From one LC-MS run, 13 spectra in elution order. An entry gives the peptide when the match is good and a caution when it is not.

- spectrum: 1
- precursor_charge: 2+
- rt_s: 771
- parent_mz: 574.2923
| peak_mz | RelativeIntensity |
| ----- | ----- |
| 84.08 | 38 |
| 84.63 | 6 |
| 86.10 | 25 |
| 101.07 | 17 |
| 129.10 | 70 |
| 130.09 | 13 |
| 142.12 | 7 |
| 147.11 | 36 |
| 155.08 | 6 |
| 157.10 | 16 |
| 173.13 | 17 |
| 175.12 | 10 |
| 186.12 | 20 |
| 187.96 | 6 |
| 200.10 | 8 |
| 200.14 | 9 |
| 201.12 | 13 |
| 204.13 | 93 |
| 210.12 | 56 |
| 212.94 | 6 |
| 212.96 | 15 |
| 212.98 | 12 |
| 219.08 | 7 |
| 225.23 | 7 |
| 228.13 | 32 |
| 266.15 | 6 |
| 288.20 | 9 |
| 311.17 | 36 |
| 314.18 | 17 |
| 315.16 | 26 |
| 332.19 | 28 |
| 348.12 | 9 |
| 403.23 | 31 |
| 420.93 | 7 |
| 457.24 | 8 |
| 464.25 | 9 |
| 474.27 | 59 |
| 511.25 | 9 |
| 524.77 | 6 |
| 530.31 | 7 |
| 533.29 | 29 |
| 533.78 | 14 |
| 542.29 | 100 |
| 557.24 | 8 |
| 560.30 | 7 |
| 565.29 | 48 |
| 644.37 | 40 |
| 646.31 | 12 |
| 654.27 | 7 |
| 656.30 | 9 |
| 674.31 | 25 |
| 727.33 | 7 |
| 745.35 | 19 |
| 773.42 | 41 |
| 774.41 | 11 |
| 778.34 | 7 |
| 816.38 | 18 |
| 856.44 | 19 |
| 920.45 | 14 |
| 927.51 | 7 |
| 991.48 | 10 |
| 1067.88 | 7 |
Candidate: (+27.99)-KAM(+15.99)EAVAAQGK (fairly high, 90%)
Error: -0.2 ppm | Backbone bonds with an ion: 9 of 10 | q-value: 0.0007 | Neutral mass: 1146.570 Da
Annotation: 147.11 y1, 204.13 y2, 332.19 y3, 403.23 y4, 474.27 y5, 644.37 y7, 773.42 y8, 920.45 y9, 991.48 y10, 157.10 b1, 228.13 b2, 674.31 b6, 745.35 b7, 816.38 b8, 130.09 y1-NH3, 186.12 y2-H2O, 315.16 y3-NH3, 457.24 y5-NH3, 314.18 y7-NH3(2+), 210.12 b2-H2O, 311.17 b3-CH4SO, 511.25 b5-CH4SO, 557.24 b5-H2O, 656.30 b6-H2O, 727.33 b7-H2O, 129.10 a1, 200.14 a2, 542.29 prec-CH4SO(2+), 565.29 prec-H2O(2+), 200.10 internal AQ, 219.08 internal AM(+15.99), 348.12 internal AM(+15.99)E, 84.08 imm. K-NH3, 101.07 imm. Q

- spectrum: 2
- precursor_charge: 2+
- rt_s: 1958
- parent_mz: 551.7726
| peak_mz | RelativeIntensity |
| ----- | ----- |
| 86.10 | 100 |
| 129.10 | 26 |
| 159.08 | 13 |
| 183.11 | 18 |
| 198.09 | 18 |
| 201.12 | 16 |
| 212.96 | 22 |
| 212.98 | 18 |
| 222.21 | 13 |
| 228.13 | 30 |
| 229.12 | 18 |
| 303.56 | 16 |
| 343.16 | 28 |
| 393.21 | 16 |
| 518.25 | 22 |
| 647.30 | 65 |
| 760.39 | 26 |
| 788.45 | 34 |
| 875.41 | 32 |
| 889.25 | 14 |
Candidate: VGADLQ(+0.98)DDIR (medium, 75%)
Neutral mass: 1101.531 Da
Annotation: 518.25 y4, 647.30 y5, 760.39 y6, 875.41 y7, 228.13 b3, 343.16 b4, 129.10 a2, 201.12 internal DL-CO, 229.12 internal DL, 86.10 imm. L/I

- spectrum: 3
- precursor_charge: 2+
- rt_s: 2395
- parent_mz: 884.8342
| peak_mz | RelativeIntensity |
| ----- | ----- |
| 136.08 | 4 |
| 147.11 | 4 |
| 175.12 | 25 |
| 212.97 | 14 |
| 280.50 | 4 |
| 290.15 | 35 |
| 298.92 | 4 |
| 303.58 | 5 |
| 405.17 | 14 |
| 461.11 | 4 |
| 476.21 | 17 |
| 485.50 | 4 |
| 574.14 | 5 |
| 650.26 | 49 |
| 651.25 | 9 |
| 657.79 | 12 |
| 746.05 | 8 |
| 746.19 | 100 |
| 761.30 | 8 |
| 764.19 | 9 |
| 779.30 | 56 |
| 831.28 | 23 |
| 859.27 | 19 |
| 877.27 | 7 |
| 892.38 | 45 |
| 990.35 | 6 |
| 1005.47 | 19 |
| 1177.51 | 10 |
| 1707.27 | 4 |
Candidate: EC(+47.98)C(+71.04)HGDLLEC(+71.04)ADDR (fairly high, 90%)
Error: +2.3 ppm | Backbone bonds with an ion: 10 of 13 | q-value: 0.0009 | Neutral mass: 1767.654 Da
Annotation: 175.12 y1, 290.15 y2, 405.17 y3, 476.21 y4, 650.26 y5, 779.30 y6, 892.38 y7, 1005.47 y8, 1177.51 y10, 657.79 y11(2+), 764.19 b6, 877.27 b7, 990.35 b8, 761.30 y6-H2O, 574.14 b4-H2O, 746.19 b6-H2O, 859.27 b7-H2O

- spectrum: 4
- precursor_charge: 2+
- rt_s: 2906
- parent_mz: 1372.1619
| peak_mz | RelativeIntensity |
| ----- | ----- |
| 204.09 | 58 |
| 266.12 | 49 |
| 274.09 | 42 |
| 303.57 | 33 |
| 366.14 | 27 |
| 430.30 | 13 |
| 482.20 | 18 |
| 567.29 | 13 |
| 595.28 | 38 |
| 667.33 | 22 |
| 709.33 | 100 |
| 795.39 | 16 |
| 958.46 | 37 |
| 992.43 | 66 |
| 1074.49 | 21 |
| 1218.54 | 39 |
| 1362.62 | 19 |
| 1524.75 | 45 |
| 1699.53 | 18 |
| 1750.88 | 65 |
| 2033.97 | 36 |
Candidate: HQSEINPGEPEPQILDYQTQQYK picked at isotope +1 (fairly high, 90%)
Backbone bonds with an ion: 9 of 22 | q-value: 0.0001 | Neutral mass: 2742.309 Da (M+1 peak)
Annotation: 667.33 y5, 795.39 y6, 958.46 y7, 1524.75 y12, 1750.88 y14, 2033.97 y17, 266.12 b2, 482.20 b4, 595.28 b5, 709.33 b6, 992.43 b9, 1218.54 b11

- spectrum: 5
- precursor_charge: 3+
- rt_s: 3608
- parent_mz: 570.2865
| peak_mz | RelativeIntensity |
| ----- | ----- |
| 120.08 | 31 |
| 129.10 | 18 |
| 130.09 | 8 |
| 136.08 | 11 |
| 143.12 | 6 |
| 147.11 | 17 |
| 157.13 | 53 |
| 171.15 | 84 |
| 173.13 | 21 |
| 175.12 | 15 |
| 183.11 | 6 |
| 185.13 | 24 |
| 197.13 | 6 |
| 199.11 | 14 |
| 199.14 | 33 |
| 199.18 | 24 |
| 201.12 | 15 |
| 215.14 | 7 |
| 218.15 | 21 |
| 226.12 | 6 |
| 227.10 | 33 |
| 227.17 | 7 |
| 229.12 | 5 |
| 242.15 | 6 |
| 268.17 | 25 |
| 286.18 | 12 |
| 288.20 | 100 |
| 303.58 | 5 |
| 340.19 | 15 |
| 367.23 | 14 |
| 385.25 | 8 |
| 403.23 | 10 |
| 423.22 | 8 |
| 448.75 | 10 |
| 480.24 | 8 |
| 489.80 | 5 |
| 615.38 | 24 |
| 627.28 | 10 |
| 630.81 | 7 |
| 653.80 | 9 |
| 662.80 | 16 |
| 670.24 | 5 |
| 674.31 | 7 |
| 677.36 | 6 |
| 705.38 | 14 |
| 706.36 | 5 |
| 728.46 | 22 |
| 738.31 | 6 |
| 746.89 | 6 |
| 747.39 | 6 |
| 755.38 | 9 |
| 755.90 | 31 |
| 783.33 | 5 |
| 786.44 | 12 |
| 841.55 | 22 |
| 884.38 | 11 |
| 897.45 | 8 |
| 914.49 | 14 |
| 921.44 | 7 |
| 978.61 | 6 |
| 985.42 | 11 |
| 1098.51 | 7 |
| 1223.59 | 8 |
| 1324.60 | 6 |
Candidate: ALTVPELTQ(+0.98)QM(+15.99)FDAK (low, 60%); or ALTVPELTQQ(+0.98)M(+15.99)FDAK (very low, 35%)
Too few site-determining ions to place the modification firmly.
Neutral mass: 1707.838 Da
Annotation (best match): 147.11 y1, 218.15 y2, 480.24 y4, 627.28 y5, 884.38 y7, 985.42 y8, 1098.51 y9, 1324.60 y11, 662.80 y11(2+), 185.13 b2, 286.18 b3, 385.25 b4, 129.10 y1-H2O, 130.09 y1-NH3, 201.12 y2-NH3, 738.31 y6-NH3, 630.81 y11-CH4SO(2+), 653.80 y11-H2O(2+), 268.17 b3-H2O, 367.23 b4-H2O, 157.13 a2, 340.19 internal PEL, 120.08 imm. F

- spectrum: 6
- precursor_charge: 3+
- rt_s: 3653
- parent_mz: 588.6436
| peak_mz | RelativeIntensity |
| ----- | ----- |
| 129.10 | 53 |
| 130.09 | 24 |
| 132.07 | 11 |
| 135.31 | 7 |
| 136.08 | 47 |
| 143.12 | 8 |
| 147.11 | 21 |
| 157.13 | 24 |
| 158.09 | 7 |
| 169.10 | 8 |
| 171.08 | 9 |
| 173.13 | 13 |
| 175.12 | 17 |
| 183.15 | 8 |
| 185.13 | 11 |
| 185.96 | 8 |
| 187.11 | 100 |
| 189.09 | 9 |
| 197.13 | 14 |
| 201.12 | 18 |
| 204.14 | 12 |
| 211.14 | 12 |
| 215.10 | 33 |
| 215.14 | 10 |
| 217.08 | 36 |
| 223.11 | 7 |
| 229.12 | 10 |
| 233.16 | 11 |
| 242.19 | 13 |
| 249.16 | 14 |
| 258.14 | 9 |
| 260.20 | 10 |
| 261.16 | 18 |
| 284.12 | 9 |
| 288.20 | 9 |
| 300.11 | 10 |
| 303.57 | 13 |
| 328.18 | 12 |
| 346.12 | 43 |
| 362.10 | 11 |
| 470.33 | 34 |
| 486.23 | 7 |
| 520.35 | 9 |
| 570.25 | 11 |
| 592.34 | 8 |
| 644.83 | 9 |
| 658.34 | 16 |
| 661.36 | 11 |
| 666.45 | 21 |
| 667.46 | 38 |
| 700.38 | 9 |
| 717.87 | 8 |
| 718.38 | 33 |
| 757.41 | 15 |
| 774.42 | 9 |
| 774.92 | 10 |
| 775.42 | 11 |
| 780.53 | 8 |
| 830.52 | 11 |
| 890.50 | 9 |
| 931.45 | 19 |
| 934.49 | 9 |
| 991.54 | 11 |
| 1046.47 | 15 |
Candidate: DVLFLKDC(+71.04)VGPEVEK picked at isotope +2 (high, 99%)
Backbone bonds with an ion: 7 of 14 | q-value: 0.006 | Neutral mass: 1762.909 Da (M+2 peak)
Annotation: 147.11 y1, 658.34 y6, 757.41 y7, 931.45 y8, 1046.47 y9, 717.87 y12(2+), 774.42 y13(2+), 215.10 b2, 328.18 b3, 129.10 y1-H2O, 130.09 y1-NH3, 258.14 y2-H2O, 187.11 a2, 284.12 internal GPE, 774.92 y13(2+) iso1, 775.42 y13(2+) iso2

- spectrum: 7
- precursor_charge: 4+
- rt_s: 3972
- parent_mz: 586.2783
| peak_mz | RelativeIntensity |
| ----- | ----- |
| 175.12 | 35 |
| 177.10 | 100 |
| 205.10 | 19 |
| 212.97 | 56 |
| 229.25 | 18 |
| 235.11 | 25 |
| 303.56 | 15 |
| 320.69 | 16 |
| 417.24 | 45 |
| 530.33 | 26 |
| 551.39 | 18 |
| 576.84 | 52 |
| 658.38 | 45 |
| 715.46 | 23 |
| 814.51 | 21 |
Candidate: GFFDPNTHENLTYM(+15.99)QLLER picked at isotope +1 (fairly high, 85%)
Backbone bonds with an ion: 5 of 18 | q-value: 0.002 | Neutral mass: 2341.084 Da (M+1 peak)
Annotation: 175.12 y1, 417.24 y3, 530.33 y4, 658.38 y5, 205.10 b2, 320.69 y5-H2O(2+), 177.10 a2

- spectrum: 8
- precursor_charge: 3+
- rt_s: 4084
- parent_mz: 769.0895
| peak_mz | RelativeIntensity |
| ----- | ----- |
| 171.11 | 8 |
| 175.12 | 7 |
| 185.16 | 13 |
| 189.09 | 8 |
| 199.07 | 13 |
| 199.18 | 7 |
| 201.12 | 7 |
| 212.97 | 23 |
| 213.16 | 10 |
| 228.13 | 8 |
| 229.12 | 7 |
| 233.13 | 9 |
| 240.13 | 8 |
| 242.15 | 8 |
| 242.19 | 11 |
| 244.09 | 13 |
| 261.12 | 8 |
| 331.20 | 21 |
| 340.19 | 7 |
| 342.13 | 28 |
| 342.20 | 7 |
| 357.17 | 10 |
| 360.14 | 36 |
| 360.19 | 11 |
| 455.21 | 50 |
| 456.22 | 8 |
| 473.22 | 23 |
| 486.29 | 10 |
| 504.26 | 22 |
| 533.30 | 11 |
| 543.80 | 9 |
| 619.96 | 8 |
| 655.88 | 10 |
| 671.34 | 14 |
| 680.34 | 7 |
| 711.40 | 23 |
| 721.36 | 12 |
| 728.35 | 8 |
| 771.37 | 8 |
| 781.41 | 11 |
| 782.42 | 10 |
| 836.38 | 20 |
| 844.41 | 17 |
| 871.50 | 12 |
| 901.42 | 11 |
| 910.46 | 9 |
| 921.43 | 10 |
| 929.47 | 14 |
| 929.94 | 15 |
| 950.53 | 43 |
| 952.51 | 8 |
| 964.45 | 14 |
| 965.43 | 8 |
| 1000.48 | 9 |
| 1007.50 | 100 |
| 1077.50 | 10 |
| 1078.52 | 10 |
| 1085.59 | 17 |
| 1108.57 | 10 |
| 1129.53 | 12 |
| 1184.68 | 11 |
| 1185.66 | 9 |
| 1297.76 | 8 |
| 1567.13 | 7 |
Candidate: LKPYVAAQVDVLPETFTLGDK picked at isotope +1 (fairly high, 90%)
Backbone bonds with an ion: 8 of 20 | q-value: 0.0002 | Neutral mass: 2304.247 Da (M+1 peak)
Annotation: 533.30 y5, 781.41 y7, 910.46 y8, 1007.50 y9, 504.26 y9(2+), 242.19 b2, 871.50 b8, 1085.59 b10, 1184.68 b11, 1297.76 b12, 242.15 internal VAA, 340.19 internal LPE, 360.19 internal PYV

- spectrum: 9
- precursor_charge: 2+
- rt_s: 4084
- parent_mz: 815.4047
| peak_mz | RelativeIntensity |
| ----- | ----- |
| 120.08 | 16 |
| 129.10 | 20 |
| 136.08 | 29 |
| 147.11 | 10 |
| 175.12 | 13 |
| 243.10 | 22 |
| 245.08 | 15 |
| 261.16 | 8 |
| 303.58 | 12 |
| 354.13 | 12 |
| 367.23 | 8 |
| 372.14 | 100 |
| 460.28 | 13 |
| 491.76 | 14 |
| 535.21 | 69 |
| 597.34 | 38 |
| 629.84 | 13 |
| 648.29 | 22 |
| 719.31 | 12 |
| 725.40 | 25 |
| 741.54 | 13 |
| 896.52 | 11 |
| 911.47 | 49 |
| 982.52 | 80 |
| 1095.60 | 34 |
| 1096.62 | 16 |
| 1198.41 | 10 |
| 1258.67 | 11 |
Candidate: (+27.99)-VDEYLAWQHTALR (fairly high, 90%)
Error: +0.1 ppm | Backbone bonds with an ion: 9 of 12 | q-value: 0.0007 | Neutral mass: 1628.795 Da
Annotation: 175.12 y1, 460.28 y4, 597.34 y5, 725.40 y6, 911.47 y7, 982.52 y8, 491.76 y8(2+), 1095.60 y9, 1258.67 y10, 629.84 y10(2+), 243.10 b2, 372.14 b3, 535.21 b4, 648.29 b5, 354.13 b3-H2O, 245.08 internal DE, 136.08 imm. Y

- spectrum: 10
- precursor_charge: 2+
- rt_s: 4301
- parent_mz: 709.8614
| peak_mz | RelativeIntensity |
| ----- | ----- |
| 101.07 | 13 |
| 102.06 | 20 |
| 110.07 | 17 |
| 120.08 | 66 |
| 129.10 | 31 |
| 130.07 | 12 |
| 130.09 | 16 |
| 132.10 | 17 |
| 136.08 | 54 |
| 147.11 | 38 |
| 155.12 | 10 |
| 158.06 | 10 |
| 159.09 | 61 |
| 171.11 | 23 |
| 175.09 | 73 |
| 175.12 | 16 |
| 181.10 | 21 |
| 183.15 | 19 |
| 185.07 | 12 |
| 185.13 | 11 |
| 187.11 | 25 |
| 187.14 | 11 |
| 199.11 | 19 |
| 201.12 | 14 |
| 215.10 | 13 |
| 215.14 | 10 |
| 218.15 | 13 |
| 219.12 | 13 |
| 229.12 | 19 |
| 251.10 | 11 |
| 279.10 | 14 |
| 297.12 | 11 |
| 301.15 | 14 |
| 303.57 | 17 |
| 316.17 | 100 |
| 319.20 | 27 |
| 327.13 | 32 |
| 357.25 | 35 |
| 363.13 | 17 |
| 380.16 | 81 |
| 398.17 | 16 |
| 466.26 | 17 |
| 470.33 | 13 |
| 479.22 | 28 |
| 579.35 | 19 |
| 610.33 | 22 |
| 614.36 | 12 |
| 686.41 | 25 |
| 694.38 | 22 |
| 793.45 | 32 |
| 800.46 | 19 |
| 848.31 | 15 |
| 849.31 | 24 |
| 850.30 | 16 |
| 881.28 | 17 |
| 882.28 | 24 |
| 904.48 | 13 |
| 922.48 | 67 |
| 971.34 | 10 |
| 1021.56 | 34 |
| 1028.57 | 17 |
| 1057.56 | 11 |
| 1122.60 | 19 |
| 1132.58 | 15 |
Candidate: (+27.99)-GNPTVEVDLFTAK (fairly high, 90%)
Error: -0.5 ppm | Backbone bonds with an ion: 11 of 12 | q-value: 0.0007 | Neutral mass: 1417.708 Da
Annotation: 147.11 y1, 218.15 y2, 319.20 y3, 466.26 y4, 579.35 y5, 694.38 y6, 793.45 y7, 922.48 y8, 1021.56 y9, 1122.60 y10, 610.33 y11(2+), 297.12 b3, 398.17 b4, 129.10 y1-H2O, 130.09 y1-NH3, 201.12 y2-NH3, 904.48 y8-H2O, 380.16 b4-H2O, 479.22 b5-H2O, 102.06 imm. E, 120.08 imm. F

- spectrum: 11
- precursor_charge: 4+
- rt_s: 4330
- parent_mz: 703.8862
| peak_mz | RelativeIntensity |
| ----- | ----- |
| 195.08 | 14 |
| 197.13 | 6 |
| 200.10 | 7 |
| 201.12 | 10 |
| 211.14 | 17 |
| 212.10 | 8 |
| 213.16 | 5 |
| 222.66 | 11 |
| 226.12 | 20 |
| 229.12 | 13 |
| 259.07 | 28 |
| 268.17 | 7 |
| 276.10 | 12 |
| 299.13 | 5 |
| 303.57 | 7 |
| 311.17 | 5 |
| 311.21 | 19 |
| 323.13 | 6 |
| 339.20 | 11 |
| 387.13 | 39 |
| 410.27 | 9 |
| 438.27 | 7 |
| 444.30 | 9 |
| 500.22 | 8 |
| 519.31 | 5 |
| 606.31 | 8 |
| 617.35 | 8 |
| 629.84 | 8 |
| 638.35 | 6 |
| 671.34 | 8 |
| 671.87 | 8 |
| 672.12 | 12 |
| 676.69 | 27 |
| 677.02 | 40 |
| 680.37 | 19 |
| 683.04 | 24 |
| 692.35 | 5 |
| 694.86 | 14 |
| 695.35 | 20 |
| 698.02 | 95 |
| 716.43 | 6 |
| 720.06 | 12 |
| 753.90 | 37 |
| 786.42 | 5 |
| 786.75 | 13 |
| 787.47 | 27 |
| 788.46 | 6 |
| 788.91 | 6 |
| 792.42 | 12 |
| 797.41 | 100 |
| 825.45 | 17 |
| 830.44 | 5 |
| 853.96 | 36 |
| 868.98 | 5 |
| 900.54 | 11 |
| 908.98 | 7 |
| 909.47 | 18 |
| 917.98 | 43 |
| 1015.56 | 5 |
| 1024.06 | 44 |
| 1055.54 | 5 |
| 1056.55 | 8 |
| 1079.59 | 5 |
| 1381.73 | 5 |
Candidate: AGPLVEAQPNVDKLVEDHLAVQ(+0.98)SLIR (fairly high, 85%)
Error: +0.9 ppm | Backbone bonds with an ion: 12 of 25 | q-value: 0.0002 | Neutral mass: 2811.516 Da
Annotation: 617.35 y5, 716.43 y6, 787.47 y7, 900.54 y8, 519.31 y9(2+), 868.98 y15(2+), 1024.06 y18(2+), 683.04 y18(3+), 792.42 y21(3+), 825.45 y22(3+), 671.87 y24(4+), 226.12 b3, 339.20 b4, 438.27 b5, 638.35 b7, 1015.56 y18-NH3(2+), 1079.59 y19-NH3(2+), 311.21 a4, 410.27 a5, 268.17 internal GPL, 311.17 internal PNV, 672.12 y24(4+) iso1

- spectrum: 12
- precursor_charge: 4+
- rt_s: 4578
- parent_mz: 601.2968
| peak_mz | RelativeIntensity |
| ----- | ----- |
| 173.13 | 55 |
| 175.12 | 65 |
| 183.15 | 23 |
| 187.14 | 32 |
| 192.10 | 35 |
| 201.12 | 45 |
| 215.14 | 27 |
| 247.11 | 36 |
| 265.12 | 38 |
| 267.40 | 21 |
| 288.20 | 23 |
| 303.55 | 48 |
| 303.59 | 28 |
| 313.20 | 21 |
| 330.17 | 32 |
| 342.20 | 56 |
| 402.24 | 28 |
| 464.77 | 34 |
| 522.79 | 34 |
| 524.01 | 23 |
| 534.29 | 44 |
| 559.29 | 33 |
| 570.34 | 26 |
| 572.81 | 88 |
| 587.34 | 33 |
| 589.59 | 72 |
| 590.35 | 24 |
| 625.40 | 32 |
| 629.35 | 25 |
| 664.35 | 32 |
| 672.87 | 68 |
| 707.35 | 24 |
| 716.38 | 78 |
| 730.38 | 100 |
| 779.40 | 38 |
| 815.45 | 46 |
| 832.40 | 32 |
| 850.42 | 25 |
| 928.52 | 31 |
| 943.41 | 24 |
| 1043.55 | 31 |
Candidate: YTVGGSETFDSLTDLVEHFKR picked at isotope +1 (high, 99%)
Backbone bonds with an ion: 11 of 20 | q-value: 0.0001 | Neutral mass: 2401.158 Da (M+1 peak)
Annotation: 175.12 y1, 587.34 y4, 716.38 y5, 815.45 y6, 928.52 y7, 464.77 y7(2+), 1043.55 y8, 572.81 y9(2+), 629.35 y10(2+), 672.87 y11(2+), 730.38 y12(2+), 265.12 b2, 664.35 y11-NH3(2+), 247.11 b2-H2O, 173.13 internal TV-CO, 187.14 internal LT-CO, 201.12 internal TV, 215.14 internal LT, 330.17 internal LTD, 342.20 internal LVE

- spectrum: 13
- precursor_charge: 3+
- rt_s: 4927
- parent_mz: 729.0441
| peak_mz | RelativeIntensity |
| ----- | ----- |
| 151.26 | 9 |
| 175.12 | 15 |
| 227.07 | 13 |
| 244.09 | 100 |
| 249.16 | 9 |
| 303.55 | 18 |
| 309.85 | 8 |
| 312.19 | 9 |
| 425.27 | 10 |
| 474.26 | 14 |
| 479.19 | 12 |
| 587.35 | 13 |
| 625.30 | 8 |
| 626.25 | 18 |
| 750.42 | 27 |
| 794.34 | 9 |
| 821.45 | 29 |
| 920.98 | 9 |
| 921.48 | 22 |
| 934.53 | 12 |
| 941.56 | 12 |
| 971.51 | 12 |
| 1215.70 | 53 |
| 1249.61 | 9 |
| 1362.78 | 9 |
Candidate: DQVPDEHFPALLAYLEGLR picked at isotope +2 (high, 99%)
Backbone bonds with an ion: 10 of 18 | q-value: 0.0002 | Neutral mass: 2184.110 Da (M+2 peak)
Annotation: 175.12 y1, 474.26 y4, 587.35 y5, 750.42 y6, 821.45 y7, 934.53 y8, 1215.70 y11, 1362.78 y12, 920.98 y16(2+), 244.09 b2, 625.30 b11(2+), 227.07 b2-NH3, 479.19 internal PDEH, 626.25 internal PDEHF, 921.48 y16(2+) iso1

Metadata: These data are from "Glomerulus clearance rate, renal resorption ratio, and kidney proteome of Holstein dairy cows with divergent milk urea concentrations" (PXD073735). The sample was sourced from Bos taurus. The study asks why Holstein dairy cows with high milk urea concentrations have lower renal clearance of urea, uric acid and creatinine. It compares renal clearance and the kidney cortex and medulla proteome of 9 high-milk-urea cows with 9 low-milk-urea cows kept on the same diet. The sample: strain: German Holstein; material: kidney cortex and medulla; medium: total mixed ration, 15% crude protein. The enzyme used for digestion was trypsin. Acquired on Q Exactive HF.